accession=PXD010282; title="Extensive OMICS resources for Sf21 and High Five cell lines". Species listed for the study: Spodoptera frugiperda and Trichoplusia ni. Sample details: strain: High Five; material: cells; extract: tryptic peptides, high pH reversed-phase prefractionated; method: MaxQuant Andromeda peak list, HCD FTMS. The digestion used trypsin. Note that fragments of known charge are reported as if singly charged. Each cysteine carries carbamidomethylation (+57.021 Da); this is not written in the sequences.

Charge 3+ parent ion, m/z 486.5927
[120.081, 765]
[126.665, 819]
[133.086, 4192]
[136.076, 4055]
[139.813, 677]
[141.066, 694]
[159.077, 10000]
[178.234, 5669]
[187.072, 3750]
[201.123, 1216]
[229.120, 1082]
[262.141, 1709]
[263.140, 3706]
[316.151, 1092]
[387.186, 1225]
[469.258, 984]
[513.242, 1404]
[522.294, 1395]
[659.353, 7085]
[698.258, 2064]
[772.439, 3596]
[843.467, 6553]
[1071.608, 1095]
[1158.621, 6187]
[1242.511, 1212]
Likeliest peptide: DALSDLAIHFLDK (0.99)
Modified residues: none
Calculated monoisotopic mass: 1456.7562 Da
Precursor error: +0.1 ppm
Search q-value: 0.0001
Precursor neutral mass: 1456.756 Da
Residues whose order the peaks leave open: D1-A2, D5-L6, F10-L11, D12-K13
Matched peaks:
| m/z | ion |
|---|---|
| 120.08 | Imm-F |
| 159.08 | a2 |
| 187.07 | b2 |
| 201.12 | int LS |
| 229.12 | int DL |
| 262.14 | y2 |
| 316.15 | int LSD |
| 387.19 | b4 |
| 469.26 | int AIHF |
| 522.29 | y4 |
| 659.35 | y5 |
| 772.44 | y6 |
| 843.47 | y7 |
| 1158.62 | y10 |